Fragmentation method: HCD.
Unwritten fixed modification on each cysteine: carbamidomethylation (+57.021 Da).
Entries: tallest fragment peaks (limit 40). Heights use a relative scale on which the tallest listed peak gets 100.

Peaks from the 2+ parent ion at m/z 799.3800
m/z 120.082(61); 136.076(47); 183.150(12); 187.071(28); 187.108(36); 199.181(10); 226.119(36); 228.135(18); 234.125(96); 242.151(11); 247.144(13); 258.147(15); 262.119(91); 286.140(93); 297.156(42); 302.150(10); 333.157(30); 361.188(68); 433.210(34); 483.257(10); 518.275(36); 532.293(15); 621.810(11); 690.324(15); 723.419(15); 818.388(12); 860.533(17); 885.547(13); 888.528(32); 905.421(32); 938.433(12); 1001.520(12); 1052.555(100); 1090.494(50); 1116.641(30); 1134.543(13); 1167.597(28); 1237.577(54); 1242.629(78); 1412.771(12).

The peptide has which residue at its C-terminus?
Residue: lysine (K).

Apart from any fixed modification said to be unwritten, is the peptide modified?
Yes. Modification entry: deamidation on N11.

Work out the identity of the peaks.
120.08 imm(F), 234.13 a2, 262.12 b2, 333.16 internal-FGQ, 361.19 b3, 518.28 y4, 690.32 y6, 818.39 y8, 905.42 y9, 1090.49 y11, 1237.58 y12

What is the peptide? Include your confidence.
{"NFVFGQSGAGN(+0.98)NWAK": "95%"}

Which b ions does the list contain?
b2 and b3.